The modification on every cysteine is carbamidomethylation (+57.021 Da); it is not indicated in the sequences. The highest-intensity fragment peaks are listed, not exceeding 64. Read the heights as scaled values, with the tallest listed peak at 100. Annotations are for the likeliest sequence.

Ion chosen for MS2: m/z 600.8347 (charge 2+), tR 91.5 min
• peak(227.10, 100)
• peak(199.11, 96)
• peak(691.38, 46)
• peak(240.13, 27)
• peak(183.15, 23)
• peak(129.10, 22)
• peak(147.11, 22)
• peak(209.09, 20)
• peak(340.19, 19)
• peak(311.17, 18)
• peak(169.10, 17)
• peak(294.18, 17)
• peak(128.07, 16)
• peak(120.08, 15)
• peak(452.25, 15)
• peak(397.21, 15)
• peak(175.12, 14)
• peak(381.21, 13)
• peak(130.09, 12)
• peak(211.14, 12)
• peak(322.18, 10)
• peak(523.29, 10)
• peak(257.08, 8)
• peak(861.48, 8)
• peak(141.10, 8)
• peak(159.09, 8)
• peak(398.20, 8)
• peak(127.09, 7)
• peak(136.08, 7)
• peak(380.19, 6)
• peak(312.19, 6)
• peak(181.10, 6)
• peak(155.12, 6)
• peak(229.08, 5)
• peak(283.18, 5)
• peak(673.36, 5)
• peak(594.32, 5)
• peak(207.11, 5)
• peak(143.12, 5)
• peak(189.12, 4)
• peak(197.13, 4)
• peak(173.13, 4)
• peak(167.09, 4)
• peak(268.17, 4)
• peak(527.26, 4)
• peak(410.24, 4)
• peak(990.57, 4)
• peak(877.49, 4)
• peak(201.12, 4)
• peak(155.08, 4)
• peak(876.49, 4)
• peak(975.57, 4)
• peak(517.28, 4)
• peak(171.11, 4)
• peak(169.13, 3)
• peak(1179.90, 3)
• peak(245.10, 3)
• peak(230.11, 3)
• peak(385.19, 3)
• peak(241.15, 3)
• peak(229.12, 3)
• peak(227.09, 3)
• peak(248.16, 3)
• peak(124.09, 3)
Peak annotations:
147.11	y(1)
294.18	y(2)
381.21	y(3)
452.25	y(4)
523.29	y(5)
594.32	y(6)
691.38	y(7)
861.48	y(9)
227.10	b(2)
340.19	b(3)
397.21	b(4)
129.10	y(1)-H2O
130.09	y(1)-NH3
673.36	y(7)-H2O
209.09	b(2)-H2O
322.18	b(3)-H2O
128.07	a(1)
199.11	a(2)
312.19	a(3)
141.10	internal PA-CO
143.12	internal LG-CO
169.10	internal PA
171.11	internal LG
183.15	internal IP-CO
211.14	internal IP
230.11	internal AAS
240.13	internal PAA
268.17	internal GIP
311.17	internal PAAA
398.20	internal PAAAS
120.08	immonium F
Top candidate: [Delta:H(2)C(2)]-EALGIPAAASFK (probable, 90%)
PTMs: an acetaldehyde adduct on the N-terminus | Theoretical neutral mass: 1199.6550 Da | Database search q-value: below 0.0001 | Precursor neutral mass: 1199.655 Da | Stretches of unproven order: E1-A2

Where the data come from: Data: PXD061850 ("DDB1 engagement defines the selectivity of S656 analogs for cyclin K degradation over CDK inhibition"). Sample: Homo sapiens. Enzyme: trypsin. Fragmentation by HCD; spectra measured on Q Exactive HF.